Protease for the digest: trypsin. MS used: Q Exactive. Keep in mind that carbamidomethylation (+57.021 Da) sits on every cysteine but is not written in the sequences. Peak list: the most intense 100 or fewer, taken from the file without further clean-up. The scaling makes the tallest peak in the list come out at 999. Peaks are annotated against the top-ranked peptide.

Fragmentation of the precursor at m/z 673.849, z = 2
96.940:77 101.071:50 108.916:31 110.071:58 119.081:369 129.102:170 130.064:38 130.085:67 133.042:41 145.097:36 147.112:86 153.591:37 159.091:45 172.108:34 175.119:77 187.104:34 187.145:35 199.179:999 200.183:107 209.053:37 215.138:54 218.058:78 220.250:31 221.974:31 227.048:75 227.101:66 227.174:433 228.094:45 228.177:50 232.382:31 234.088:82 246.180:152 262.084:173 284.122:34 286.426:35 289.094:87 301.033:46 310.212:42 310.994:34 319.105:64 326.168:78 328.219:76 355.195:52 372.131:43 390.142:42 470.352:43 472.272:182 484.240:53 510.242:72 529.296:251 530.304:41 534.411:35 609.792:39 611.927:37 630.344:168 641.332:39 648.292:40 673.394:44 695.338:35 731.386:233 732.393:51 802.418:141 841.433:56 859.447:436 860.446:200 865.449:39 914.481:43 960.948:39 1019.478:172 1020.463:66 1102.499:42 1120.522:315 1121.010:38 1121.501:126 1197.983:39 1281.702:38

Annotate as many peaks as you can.
y1-H2O (129.102); y1-NH3 (130.085); imm C(cam) (133.042); y1 (147.112); internal-IT-CO (187.145); a2 (199.179); a2 M+1 (200.183); internal-IT (215.138); internal-CG (218.058); internal-PE (227.101); b2 (227.174); b2 M+1 (228.177); internal-TC-CO (234.088); y2 (246.180); internal-TC (262.084); internal-GPE (284.122); internal-CGA (289.094); b3-H2O (310.212); internal-TCG (319.105); internal-PEV (326.168); b3 (328.219); internal-TCGA (390.142); y4 (472.272); y10++ (510.242); y5 (529.296); y5 M+1 (530.304); y6 (630.344); y7 (731.386); y7 M+1 (732.393); y8 (802.418); y9-H2O (841.433); y9 (859.447); y9 M+1 (860.446); y10 (1019.478); y11-H2O (1102.499); y11 (1120.522)

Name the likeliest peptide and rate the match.
LITCGATTGPEVK
How sure: almost certain

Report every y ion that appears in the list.
y1, y2, y4, y5, y6, y7, y8, y9, y10 and y11.

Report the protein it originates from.
Putative NAD-dependent alcohol dehydrogenase (NITMOv2_1733, A0A0K2GB28), residues 261 to 273.